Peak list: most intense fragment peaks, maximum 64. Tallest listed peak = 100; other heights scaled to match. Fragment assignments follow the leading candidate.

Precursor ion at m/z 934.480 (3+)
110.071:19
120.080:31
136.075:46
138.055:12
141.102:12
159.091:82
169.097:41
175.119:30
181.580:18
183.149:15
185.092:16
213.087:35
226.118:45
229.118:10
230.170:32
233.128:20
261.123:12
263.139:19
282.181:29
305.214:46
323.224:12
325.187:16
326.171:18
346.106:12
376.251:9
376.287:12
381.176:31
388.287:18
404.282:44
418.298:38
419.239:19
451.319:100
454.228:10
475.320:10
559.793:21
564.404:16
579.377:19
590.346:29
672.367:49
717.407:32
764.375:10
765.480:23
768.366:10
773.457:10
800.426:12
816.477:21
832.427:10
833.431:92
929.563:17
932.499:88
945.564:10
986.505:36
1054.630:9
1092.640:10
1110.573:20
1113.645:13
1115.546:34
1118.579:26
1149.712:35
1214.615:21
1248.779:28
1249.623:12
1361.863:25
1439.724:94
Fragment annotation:
| m/z | ion |
|---|---|
| 1439.724 | y12 |
| 833.431 | b5 |
| 932.499 | b6 |
| 159.091 | Imm-W |
| 672.367 | y6 |
| 305.214 | whole tag |
| 418.298 | b1 |
| 986.505 | y8 |
| 1115.546 | y9 |
| 175.119 | y1 |
| 590.346 | b3 |
| 1118.579 | b7 |
| 1214.615 | y10 |
| 325.187 | PQV internal |
| 800.426 | y7 |
| 1249.623 | b8 |
| 475.320 | b2 |
| 454.228 | PQVE internal |
| 768.366 | PQVEWQ internal |
Sequence: (tmtpro)-LGDQDVWMLPQVEWQPGETLR [99%]
Molecular formula: C120[13C]7H194N30[15N]2O37S
Calculated monoisotopic mass: 2800.4179 Da
Matched intensity: 42%
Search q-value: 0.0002
Organism: Mus musculus

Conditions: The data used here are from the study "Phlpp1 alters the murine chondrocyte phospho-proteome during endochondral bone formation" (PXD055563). The sample derives from Mus musculus. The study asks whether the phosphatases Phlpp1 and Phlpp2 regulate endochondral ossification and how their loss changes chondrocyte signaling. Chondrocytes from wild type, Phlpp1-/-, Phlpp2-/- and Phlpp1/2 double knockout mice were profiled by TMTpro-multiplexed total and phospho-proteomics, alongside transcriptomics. Conditions of this sample: material: chondrocytes; extract: total protein (unenriched); fraction: 04. Digestion was done with trypsin. These spectra were measured on Orbitrap Fusion Lumos.